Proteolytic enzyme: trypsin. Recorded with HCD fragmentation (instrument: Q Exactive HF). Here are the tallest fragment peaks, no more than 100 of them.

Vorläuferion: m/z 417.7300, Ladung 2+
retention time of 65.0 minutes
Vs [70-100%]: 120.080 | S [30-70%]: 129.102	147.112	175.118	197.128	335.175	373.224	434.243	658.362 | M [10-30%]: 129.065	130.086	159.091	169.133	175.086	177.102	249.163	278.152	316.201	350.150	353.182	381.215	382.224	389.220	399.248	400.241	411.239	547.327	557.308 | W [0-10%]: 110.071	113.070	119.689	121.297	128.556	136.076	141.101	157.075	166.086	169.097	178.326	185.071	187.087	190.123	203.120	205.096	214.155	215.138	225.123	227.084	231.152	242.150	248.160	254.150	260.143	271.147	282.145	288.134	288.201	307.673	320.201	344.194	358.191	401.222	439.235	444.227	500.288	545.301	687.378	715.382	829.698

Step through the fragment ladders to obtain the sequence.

With a charge of 2+, the precursor at m/z 417.7300 amounts to 833.445 Da as a neutral molecule.

y-ion series, C-terminus onward, starting at 19.018 (water plus a proton):
y1 147.112: +128.094 = K
y2 278.152: +131.040 = M
y3 335.175: +57.023 = G
y4 434.243: +99.068 = V
y5 547.327: +113.084 = L/I
Taking the last y ion from MH+ leaves 287.13 = possibly M + R, or T + W

From a start of one proton (1.007), the b ions read from the N-terminal end:
b2 205.096: +204.089 = possibly F + G
b3 288.134: +83.038 = T(-18.01)
b4 401.222: +113.088 = L/I
b5 500.288: +99.066 = V
b6 557.308: +57.020 = G
Step from the last b ion to MH+ less water: 259.13 = possibly K + M

These singly charged ions give only part of the sequence: [204.089 Da]T(-h2o)LVGMK. L is written for L/I.

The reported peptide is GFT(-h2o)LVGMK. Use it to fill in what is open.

204.089: GF, 204.090 by calculation
Whole peptide: calculated 833.447 Da, measured 833.445.

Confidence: strong
Explained peaks:
- y1+ +K, 147.112
- y2+ +M, 278.152
- y3+ +G, 335.175
- y4+ +V, 434.243
- y5+ +L, 547.327
- y7++ +FT(-h2o), 389.220
- b2+ +GF, 205.096
- b3+ +T(-h2o), 288.134
- b4+ +L, 401.222
- b5+ +V, 500.288
- b6+ +G, 557.308
- y1-H2O+, 129.102
- y1-NH3+, 130.086
- b2-H2O+, 187.087
- a2+, 177.102
- a3+, 260.143
- a4+, 373.224
- internal-FT(-h2o)L, 344.194
- imm(F), 120.080